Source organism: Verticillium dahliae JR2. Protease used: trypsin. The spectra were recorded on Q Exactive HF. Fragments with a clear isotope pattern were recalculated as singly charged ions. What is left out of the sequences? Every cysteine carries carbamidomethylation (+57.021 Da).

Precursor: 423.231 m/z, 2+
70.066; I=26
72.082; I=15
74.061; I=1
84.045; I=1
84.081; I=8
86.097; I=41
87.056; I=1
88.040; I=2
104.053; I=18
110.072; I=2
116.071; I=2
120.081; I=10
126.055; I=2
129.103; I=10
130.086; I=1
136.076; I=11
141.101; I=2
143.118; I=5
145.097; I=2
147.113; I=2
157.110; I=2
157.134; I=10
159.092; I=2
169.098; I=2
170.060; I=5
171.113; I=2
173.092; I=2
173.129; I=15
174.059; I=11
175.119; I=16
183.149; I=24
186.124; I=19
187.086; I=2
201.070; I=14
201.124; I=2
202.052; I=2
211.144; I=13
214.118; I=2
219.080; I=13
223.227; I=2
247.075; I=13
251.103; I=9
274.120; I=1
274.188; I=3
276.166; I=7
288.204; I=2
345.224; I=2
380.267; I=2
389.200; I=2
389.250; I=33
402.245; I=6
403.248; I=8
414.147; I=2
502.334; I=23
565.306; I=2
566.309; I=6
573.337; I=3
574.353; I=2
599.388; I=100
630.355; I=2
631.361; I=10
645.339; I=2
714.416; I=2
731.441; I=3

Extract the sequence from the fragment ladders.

A neutral mass of 844.447 Da follows from the precursor at m/z 423.231 with charge 2+.

The y series goes from the C-terminus, and its starting value is water plus a proton (19.018):
y1 175.119: +156.101 = R
y2 276.166: +101.047 = T
y3 389.250: +113.084 = L/I
y4 502.334: +113.084 = L/I
y5 599.388: +97.054 = P
y6 714.416: +115.028 = D
Last y ion to MH+: 131.04 = M

Peptide: MDPLITR | calculated mass: 844.448 Da. The steps do not tell L from I, so the letters chosen there are not shown by the ladders.

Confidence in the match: confident, 99%
Annotated peaks:
immonium P	70.066
immonium T	74.061
immonium L/I	86.097
immonium D	88.040
immonium M	104.053
y1-H2O	157.110
y1	175.119
internal PL-CO	183.149
internal PL	211.144
a2	219.080
b2	247.075
y2	276.166
y3	389.250
y4	502.334
y5	599.388
y6	714.416